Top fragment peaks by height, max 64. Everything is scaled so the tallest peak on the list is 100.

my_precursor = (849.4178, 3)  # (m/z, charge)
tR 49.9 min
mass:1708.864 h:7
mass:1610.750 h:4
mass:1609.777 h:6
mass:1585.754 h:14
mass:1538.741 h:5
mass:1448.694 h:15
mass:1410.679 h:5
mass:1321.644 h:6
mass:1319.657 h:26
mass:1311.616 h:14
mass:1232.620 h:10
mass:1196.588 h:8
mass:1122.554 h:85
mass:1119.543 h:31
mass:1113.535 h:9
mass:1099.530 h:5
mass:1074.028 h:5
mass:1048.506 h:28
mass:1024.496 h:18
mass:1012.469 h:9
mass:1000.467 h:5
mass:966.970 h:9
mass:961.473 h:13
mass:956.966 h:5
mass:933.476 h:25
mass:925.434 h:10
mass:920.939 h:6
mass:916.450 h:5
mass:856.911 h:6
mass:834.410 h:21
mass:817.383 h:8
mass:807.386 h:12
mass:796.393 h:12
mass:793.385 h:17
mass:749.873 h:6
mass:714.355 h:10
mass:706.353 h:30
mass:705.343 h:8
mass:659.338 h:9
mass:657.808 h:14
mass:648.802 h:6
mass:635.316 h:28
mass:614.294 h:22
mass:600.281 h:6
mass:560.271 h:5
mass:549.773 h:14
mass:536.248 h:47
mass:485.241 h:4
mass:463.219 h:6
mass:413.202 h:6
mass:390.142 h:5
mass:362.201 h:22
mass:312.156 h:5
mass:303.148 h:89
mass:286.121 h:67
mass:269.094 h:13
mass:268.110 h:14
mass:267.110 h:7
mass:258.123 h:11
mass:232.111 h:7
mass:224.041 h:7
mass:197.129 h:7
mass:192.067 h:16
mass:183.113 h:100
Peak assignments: y3 = 362.201; y4 = 536.248; y5 = 635.316; y6 = 706.353; y7 = 834.410; y8 = 933.476; y9 = 1048.506; y10 = 1119.543; y10++ = 560.271; y11 = 1232.620; y12 = 1319.657; y13 = 1448.694; y14 = 1585.754; y14++ = 793.385; y16++ = 916.450; y17++ = 966.970; y18++ = 1024.496; y19++ = 1074.028; y20++ = 1122.554; b2 = 303.148; b5 = 614.294; b8 = 961.473; b9++ = 549.773; b11++ = 657.808; b12++ = 714.355; b13++ = 749.873; b14++ = 807.386; b15++ = 856.911; b16++ = 920.939; y7-NH3 = 817.383; y20-H2O++ = 1113.535; b2-NH3 = 286.121; b11-H2O++ = 648.802; b12-NH3 = 1410.679; b12-H2O++ = 705.343; internal PV = 197.129; internal HE = 267.110; internal PVN[Deamidated] = 312.156; internal C[Propionamide]SQ = 390.142; internal PVN[Deamidated]T = 413.202; internal VN[Deamidated]TF = 463.219; internal PVN[Deamidated]TFV = 659.338
Call: C[Propionamide]KPVN[Deamidated]TFVHESLADVQAVC[Propionamide]SQK
Confidence: 0.98
Modified residues: propionamide on C1, deamidation on N5 and propionamide on C19; Elemental formula: C109H176N30O36S2; Precursor error: +0.4 ppm; Bonds covered: 17 of 21; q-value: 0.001; Protein: Ribonuclease pancreatic (RNASE1, P61823); Location: 66-87; Protein's organism: Bos taurus; Order not shown by the fragments: C1-K2, F7-V8, S20-K22

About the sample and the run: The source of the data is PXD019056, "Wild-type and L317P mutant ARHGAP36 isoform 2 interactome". The biological material was derived from Mus musculus. NIH-3T3 cells expressing LAP-tagged ARHGAP36 (24 h post-transduction) lysed; anti-GFP capture, PreScission elution, S-protein agarose purification; on-bead DTT/acrylamide reduction-alkylation and Trypsin/LysC digestion; nanoLC-MS/MS (Q Exactive HF-X or Orbitrap Fusion), Byonic search, spectral counting. The sample: strain: NIH-3T3; material: fibroblast cells; treatment: retroviral transduction of ARHGAP36-LAP; time: 24 hours after transduction; medium: DMEM with 10% calf serum; extract: LAP tandem affinity purification (anti-GFP and S-protein beads), on-bead digest. Protease: trypsin.